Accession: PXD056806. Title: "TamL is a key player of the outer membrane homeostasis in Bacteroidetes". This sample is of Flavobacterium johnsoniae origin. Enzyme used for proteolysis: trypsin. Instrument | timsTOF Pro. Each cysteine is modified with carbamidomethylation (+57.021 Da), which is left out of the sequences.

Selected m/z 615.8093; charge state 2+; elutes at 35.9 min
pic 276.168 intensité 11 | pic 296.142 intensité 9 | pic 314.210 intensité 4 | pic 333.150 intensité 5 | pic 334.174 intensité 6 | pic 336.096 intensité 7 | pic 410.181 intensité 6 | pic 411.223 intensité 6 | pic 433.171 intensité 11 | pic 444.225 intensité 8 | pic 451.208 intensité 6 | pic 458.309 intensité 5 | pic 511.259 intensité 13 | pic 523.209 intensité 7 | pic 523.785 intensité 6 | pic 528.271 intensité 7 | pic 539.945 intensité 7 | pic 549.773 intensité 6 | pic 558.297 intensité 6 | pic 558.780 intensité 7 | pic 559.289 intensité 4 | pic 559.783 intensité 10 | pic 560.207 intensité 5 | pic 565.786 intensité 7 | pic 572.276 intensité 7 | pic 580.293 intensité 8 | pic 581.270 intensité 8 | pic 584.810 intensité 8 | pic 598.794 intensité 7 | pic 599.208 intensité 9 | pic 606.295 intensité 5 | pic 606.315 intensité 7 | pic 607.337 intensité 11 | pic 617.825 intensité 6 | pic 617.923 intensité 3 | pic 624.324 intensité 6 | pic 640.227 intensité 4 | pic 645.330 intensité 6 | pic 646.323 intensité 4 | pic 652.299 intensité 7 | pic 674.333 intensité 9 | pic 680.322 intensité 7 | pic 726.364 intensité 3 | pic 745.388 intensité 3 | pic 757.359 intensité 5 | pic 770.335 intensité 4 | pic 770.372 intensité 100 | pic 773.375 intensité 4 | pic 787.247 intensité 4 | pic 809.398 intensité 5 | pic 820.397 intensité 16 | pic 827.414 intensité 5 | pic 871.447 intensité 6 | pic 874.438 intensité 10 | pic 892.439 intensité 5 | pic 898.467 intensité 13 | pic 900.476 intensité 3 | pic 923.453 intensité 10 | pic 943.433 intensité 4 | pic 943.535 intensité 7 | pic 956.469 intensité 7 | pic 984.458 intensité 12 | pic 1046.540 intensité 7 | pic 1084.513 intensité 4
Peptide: ANFKPDFYTK
Est. probability: 99%
Not ruled out: none in contention
Modifications: none
Calculated monoisotopic mass: 1229.6081 Da
Error: -3.3 ppm
Bonds covered: 5 of 9
Protein's organism: Flavobacterium johnsoniae
Measured neutral mass: 1229.604 Da
Assigned peaks:
770.37,y6
820.40,b7
898.47,y7
580.29,y9^2
444.23,b4-NH3
411.22,y3
1084.51,b9